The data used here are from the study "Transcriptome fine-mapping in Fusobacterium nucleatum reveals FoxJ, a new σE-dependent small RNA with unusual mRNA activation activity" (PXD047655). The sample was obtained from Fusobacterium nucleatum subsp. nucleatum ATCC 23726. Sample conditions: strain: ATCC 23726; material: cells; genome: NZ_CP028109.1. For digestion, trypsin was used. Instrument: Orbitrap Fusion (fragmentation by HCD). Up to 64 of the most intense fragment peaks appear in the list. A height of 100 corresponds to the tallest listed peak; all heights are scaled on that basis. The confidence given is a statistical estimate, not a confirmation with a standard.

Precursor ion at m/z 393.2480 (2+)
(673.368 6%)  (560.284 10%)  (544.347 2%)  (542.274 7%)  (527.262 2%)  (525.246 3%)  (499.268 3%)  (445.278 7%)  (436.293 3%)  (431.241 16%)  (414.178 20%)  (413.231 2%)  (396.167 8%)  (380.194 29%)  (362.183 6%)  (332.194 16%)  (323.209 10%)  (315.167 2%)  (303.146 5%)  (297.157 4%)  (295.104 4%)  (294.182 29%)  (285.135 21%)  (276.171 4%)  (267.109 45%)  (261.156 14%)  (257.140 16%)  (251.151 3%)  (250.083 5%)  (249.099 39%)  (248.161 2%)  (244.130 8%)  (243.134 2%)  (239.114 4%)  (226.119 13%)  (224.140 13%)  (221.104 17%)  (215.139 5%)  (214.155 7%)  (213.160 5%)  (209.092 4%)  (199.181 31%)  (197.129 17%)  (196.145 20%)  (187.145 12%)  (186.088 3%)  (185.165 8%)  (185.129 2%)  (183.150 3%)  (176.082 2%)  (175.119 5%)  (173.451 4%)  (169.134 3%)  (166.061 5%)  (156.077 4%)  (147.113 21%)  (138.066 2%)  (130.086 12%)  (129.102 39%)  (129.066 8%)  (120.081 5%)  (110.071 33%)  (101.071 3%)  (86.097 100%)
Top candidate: QIVIANK
Reliability: very high, 99%
Runners-up: n/a
Modifications: none
Formula: C35H64N10O10
Theoretical neutral mass: 784.4807 Da
Precursor mass error: +1.0 ppm
Explained intensity: 34%
Bond coverage: 5 of 6
From protein: GTPase Obg (obg, Q8RHS8)
Organism: Fusobacterium nucleatum
Precursor neutral mass: 784.481 Da
Ions assigned:
(673.368 6%)(unknown)  (560.284 10%)(unknown)  (544.347 2%)(y5)  (542.274 7%)(unknown)  (527.262 2%)(unknown)  (525.246 3%)(unknown)  (499.268 3%)(unknown)  (445.278 7%)(y4)  (436.293 3%)(b4-H2O)  (431.241 16%)(unknown)  (414.178 20%)(unknown)  (413.231 2%)(unknown)  (396.167 8%)(unknown)  (380.194 29%)(unknown)  (362.183 6%)(unknown)  (332.194 16%)(y3)  (323.209 10%)(b3-H2O)  (315.167 2%)(y3-NH3)  (303.146 5%)(unknown)  (297.157 4%)(unknown)  (295.104 4%)(unknown)  (294.182 29%)(unknown)  (285.135 21%)(unknown)  (276.171 4%)(unknown)  (267.109 45%)(unknown)  (261.156 14%)(y2)  (257.140 16%)(unknown)  (251.151 3%)(unknown)  (250.083 5%)(unknown)  (249.099 39%)(unknown)  (248.161 2%)(unknown)  (244.130 8%)(y2-NH3)  (243.134 2%)(unknown)  (239.114 4%)(unknown)  (226.119 13%)(unknown)  (224.140 13%)(b2-H2O)  (221.104 17%)(unknown)  (215.139 5%)(unknown)  (214.155 7%)(a2)  (213.160 5%)(unknown)  (209.092 4%)(unknown)  (199.181 31%)(unknown)  (197.129 17%)(unknown)  (196.145 20%)(unknown)  (187.145 12%)(unknown)  (186.088 3%)(unknown)  (185.165 8%)(unknown)  (185.129 2%)(unknown)  (183.150 3%)(unknown)  (176.082 2%)(unknown)  (175.119 5%)(unknown)  (173.451 4%)(unknown)  (169.134 3%)(unknown)  (166.061 5%)(unknown)  (156.077 4%)(unknown)  (147.113 21%)(y1)  (138.066 2%)(unknown)  (130.086 12%)(y1-NH3)  (129.102 39%)(y1-H2O)  (129.066 8%)(unknown)  (120.081 5%)(unknown)  (110.071 33%)(unknown)  (101.071 3%)(a1)  (86.097 100%)(imm L/I)